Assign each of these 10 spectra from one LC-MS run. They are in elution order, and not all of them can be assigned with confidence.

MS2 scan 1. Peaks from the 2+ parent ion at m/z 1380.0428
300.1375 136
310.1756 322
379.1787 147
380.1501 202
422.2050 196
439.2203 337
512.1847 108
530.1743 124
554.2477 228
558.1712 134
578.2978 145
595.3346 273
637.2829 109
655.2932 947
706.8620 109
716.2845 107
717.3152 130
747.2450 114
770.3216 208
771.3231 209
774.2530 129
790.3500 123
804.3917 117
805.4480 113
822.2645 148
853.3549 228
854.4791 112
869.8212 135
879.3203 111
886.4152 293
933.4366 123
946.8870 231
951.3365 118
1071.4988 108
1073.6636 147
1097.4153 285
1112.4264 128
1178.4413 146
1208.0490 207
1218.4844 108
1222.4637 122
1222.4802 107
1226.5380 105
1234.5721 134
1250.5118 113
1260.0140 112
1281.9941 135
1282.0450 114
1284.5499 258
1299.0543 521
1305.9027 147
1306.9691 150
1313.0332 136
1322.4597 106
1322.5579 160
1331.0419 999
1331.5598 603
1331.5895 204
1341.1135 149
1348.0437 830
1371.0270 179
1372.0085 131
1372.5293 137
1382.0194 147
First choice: GLM(ox)AGGRPEGQYSEDEDT(ph)DTDEYK
Certainty: strong
Labelled peaks: 300.1375: b3-18, 310.1756: y2, 439.2203: y3, 554.2477: y4, 595.3346: b7-64, 637.2829: y5-18, 655.2932: y5, 770.3216: y6, 771.3231: y6 isotope, 853.3549: y7-98, 951.3365: y7, 1097.4153: y9-98, 1331.0419: prec-98^2+, 1348.0437: prec-64^2+, 1371.0270: prec-18^2+

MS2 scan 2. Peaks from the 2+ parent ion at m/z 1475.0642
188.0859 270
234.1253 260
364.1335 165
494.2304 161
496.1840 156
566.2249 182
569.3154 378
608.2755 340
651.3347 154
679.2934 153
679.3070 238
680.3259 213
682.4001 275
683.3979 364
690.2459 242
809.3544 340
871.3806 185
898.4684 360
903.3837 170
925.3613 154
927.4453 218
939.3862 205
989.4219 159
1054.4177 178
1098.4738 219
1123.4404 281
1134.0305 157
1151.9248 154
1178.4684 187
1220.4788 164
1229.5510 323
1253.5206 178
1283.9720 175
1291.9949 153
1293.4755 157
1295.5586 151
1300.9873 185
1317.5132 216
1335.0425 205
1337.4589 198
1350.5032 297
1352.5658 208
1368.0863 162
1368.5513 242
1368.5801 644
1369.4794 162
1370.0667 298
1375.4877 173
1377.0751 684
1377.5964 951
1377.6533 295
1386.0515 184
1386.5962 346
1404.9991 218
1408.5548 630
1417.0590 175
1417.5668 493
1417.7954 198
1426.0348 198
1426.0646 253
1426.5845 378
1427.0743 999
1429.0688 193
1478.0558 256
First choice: LHNENAEMDS(ph)DSSSS(ph)GTETDLHGSLR
Certainty: very weak
Other candidates: LHNENAEMDS(ph)DSSSSGT(ph)ETDLHGSLR, very weak; LHNENAEMDS(ph)DSSS(ph)SGTETDLHGSLR, very weak; LHNENAEMDS(ph)DS(ph)SSSGTETDLHGSLR, very weak
Labelled peaks (best match): 494.2304: b4, 569.3154: y5, 608.2755: b5, 679.3070: b6, 682.4001: y6, 898.4684: y8, 939.3862: b8, 1054.4177: b9, 1123.4404: b10-98, 1283.9720: y23-18^2+, 1300.9873: y24-98^2+, 1352.5658: y12, 1426.0646: prec-98^2+

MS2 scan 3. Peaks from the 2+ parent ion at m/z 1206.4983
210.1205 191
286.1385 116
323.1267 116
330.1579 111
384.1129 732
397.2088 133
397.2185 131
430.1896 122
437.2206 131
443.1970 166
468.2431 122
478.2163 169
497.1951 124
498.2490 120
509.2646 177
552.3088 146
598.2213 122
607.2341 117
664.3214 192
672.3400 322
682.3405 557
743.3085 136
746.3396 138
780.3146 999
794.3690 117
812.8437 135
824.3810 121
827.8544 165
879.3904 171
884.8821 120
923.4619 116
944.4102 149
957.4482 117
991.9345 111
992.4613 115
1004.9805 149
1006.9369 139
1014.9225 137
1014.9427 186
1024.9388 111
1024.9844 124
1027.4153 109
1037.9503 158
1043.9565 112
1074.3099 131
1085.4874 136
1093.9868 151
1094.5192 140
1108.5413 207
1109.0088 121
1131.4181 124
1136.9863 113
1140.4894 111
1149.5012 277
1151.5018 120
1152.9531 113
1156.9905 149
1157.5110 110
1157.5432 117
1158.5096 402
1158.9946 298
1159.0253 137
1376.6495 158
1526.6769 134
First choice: APAPSKPGESQES(ph)QGTPGELPST(ph)
Certainty: very weak
Other candidates: APAPSKPGES(ph)QESQGTPGELPST(ph), very weak; APAPSKPGESQES(ph)QGTPGELPS(ph)T, very weak; APAPSKPGES(ph)QESQGTPGELPS(ph)T, very weak
Labelled peaks (best match): 286.1385: y3-98, 384.1129: y3, 497.1951: y4, 552.3088: b6, 682.3405: y7-98, 780.3146: y7, 884.8821: b18-18^2+, 1014.9427: b20^2+, 1037.9503: y20-98^2+, 1157.5110: prec-98^2+

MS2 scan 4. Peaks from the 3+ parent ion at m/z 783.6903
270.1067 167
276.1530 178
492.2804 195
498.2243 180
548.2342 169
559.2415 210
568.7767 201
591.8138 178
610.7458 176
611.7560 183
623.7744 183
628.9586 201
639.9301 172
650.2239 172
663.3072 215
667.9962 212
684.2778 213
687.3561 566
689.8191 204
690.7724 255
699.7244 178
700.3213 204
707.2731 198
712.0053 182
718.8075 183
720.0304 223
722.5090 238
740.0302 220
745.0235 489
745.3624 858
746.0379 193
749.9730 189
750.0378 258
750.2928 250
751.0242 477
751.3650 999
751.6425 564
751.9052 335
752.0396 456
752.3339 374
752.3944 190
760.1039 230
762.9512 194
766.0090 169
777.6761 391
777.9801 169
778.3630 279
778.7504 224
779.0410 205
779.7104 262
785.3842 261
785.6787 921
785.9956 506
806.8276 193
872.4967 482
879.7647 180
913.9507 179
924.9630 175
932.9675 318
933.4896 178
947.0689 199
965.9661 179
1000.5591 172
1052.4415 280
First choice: S(ph)ESTSEFKPGYSLHDTSVAVK
Certainty: weak
Other candidates: SES(ph)TSEFKPGYSLHDTSVAVK, very weak; SEST(ph)SEFKPGYSLHDTSVAVK, very weak
Labelled peaks (best match): 687.3561: y13^2+, 690.7724: b12^2+, 750.2928: b7-98, 751.0242: prec-98^3+, 751.3650: prec-98^3+ isotope, 777.6761: prec-18^3+, 806.8276: b14-18^2+, 932.9675: y17^2+, 1052.4415: b19^2+

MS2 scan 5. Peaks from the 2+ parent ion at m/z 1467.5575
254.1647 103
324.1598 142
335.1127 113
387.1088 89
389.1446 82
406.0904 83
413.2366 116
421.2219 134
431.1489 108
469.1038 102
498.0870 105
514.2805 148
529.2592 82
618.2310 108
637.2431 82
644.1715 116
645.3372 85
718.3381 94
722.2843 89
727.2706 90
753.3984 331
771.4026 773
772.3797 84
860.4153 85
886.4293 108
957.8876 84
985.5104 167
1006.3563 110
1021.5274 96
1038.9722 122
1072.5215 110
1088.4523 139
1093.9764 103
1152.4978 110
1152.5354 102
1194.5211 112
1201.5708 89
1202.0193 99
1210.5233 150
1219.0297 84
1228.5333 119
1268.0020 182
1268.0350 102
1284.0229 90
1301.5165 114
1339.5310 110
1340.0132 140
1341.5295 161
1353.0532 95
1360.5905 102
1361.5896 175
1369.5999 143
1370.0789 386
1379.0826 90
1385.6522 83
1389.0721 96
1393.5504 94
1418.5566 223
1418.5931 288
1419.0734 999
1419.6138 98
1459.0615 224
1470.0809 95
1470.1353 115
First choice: WDSY(ph)ENFNQHHEDS(ph)VDGSLTHTR
Certainty: weak
Other candidates: WDS(ph)YENFNQHHEDS(ph)VDGSLTHTR, very weak
Labelled peaks (best match): 389.1446: b3, 514.2805: y4, 718.3381: y13-98^2+, 753.3984: y7-18, 771.4026: y7, 886.4293: y8, 985.5104: y9, 1152.4978: y10, 1268.0350: y21-98^2+, 1418.5566: prec-98^2+, 1459.0615: prec-17^2+

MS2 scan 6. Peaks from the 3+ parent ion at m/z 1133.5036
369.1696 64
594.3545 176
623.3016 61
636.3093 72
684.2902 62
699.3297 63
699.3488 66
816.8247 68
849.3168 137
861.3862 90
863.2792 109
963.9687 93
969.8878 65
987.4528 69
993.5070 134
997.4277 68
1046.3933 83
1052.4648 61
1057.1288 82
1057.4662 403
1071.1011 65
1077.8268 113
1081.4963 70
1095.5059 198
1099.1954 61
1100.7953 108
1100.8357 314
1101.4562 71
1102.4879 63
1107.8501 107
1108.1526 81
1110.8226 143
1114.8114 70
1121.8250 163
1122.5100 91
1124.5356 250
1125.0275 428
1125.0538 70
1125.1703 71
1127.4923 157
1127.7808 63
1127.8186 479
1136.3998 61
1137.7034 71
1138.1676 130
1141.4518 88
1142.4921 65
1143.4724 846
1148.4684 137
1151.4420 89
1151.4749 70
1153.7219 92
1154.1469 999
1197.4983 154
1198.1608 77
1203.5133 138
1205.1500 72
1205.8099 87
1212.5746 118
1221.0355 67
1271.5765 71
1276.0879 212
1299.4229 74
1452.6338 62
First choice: TQHS(ph)SLDQSSPPQSGVSTSYNHPVLGMYDAK
Certainty: very weak
Other candidates: TQHSS(ph)LDQSSPPQSGVSTSYNHPVLGMYDAK, very weak; T(ph)QHSSLDQSSPPQSGVSTSYNHPVLGMYDAK, very weak
Labelled peaks (best match): 636.3093: b6-98, 684.2902: y6, 849.3168: b7, 993.5070: y9, 1046.3933: b9-18, 1100.8357: prec-98^3+, 1124.5356: y21^2+, 1125.0275: y21^2+ isotope, 1127.4923: prec-18^3+, 1127.8186: prec-17^3+, 1151.4420: b10, 1203.5133: b22^2+

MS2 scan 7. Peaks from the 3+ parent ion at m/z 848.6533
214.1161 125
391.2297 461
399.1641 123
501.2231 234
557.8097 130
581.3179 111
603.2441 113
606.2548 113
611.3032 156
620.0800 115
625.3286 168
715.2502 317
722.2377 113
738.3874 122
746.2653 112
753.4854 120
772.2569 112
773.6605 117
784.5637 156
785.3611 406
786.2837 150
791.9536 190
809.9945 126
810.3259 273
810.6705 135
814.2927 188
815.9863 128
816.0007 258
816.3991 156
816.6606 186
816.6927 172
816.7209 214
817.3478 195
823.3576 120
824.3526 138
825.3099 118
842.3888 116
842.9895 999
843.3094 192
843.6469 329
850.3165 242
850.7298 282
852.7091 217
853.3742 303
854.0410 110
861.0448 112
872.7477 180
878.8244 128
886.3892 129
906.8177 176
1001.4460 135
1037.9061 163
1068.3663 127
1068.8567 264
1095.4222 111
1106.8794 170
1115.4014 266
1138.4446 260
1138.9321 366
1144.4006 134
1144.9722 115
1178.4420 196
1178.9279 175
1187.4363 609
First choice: AVSGYQSHDDS(ph)SDNSEC(cam)SFPFK
Certainty: very weak
Other candidates: AVSGYQSHDDSS(ph)DNSEC(cam)SFPFK, very weak; AVSGYQS(ph)HDDSSDNSEC(cam)SFPFK, very weak; AVSGY(ph)QSHDDSSDNSEC(cam)SFPFK, very weak
Labelled peaks (best match): 391.2297: y3, 501.2231: y8^2+, 625.3286: y5, 715.2502: b13^2+, 772.2569: b14^2+, 785.3611: y6, 791.9536: y20^3+, 816.0007: prec-98^3+, 842.9895: prec-17^3+, 1001.4460: y8, 1068.3663: b19-18^2+, 1068.8567: b19-17^2+, 1106.8794: y18-17^2+, 1115.4014: y18^2+, 1138.4446: y20-98^2+, 1178.4420: y20-18^2+, 1178.9279: y20-17^2+, 1187.4363: y20^2+

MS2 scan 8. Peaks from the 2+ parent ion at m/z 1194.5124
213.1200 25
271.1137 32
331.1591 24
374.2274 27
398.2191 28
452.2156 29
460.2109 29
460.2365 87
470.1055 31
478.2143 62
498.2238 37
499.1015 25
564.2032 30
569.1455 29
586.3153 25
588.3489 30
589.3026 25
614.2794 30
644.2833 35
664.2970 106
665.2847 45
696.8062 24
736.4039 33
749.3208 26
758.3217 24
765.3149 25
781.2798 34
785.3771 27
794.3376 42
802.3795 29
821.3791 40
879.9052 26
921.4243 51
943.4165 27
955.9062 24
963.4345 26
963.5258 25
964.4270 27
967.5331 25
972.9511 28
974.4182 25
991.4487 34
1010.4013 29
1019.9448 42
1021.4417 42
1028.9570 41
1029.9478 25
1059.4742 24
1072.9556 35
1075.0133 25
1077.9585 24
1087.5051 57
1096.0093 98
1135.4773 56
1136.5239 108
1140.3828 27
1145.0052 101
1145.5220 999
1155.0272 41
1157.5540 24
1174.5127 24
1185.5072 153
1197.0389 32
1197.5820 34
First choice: SGELEQEEERLS(ph)KEWEDSK
Certainty: moderate
Other candidates: S(ph)GELEQEEERLSKEWEDSK, very weak
Labelled peaks (best match): 331.1591: y3-18, 460.2109: y4-18, 478.2143: y4, 498.2238: b5-18, 644.2833: b6, 664.2970: y5, 921.4243: y7, 955.9062: b15^2+, 1028.9570: b17-98^2+, 1077.9585: b17^2+, 1145.5220: prec-98^2+, 1185.5072: prec-18^2+

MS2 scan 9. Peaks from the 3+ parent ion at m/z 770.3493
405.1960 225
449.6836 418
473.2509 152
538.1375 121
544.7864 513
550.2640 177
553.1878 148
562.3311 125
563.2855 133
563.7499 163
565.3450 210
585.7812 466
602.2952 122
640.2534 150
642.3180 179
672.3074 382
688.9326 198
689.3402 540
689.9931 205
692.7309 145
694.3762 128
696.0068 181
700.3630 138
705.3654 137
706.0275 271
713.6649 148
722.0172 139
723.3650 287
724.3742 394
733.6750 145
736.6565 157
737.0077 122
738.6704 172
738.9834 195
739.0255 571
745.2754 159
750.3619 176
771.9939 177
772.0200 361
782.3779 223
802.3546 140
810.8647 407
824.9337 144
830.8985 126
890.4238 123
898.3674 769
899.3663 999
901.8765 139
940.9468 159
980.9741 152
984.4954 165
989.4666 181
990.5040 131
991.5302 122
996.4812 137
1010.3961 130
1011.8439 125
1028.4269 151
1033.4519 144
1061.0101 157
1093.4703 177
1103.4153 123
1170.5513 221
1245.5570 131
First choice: FWAANVPPSEALQPSSS(ph)PSTR
Certainty: very weak
Other candidates: FWAANVPPSEALQPSS(ph)SPSTR, very weak; FWAANVPPSEALQPS(ph)SSPSTR, very weak
Labelled peaks (best match): 405.1960: b3, 449.6836: y8^2+, 672.3074: b6-17, 689.3402: b6, 802.3546: y15-17^2+, 810.8647: y15^2+, 898.3674: y8, 1170.5513: b11

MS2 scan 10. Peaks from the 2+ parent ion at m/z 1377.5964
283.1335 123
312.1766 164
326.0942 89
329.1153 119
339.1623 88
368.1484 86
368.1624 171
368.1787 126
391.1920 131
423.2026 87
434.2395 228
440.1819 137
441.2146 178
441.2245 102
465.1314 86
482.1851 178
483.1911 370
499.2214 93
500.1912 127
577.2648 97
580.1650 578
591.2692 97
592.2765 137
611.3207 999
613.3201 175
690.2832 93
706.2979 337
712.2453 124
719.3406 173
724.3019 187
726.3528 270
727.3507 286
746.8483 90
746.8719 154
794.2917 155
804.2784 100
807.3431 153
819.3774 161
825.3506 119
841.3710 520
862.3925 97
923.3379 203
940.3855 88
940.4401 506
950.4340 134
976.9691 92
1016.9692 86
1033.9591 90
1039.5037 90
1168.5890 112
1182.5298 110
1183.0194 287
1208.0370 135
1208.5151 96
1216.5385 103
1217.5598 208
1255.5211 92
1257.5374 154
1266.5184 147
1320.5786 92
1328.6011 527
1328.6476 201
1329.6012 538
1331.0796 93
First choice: (pyro)-QIPS(ph)AEDLETDGGGPGQVVDDGLEHR
Certainty: strong
Other candidates: (pyro)-QIPSAEDLET(ph)DGGGPGQVVDDGLEHR, very weak
Labelled peaks (best match): 312.1766: y2, 391.1920: b4-98, 423.2026: y3-18, 441.2245: y3, 580.1650: PS(ph)AED internal, 591.2692: b6-98, 611.3207: y5, 706.2979: b7-98, 726.3528: y6, 746.8719: y15^2+, 804.2784: b7, 819.3774: b8-98, 841.3710: y7, 940.4401: y8, 1039.5037: y9, 1208.5151: y23-17^2+, 1216.5385: y24-98^2+, 1328.6011: prec-98^2+

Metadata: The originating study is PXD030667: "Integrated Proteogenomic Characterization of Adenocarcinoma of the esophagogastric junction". Source organism: Homo sapiens. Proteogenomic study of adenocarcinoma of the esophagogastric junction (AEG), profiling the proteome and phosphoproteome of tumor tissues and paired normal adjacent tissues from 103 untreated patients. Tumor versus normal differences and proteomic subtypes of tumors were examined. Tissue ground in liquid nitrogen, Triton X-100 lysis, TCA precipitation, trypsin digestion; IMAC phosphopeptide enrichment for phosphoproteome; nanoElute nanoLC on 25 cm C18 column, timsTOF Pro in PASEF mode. The digest was prepared with trypsin.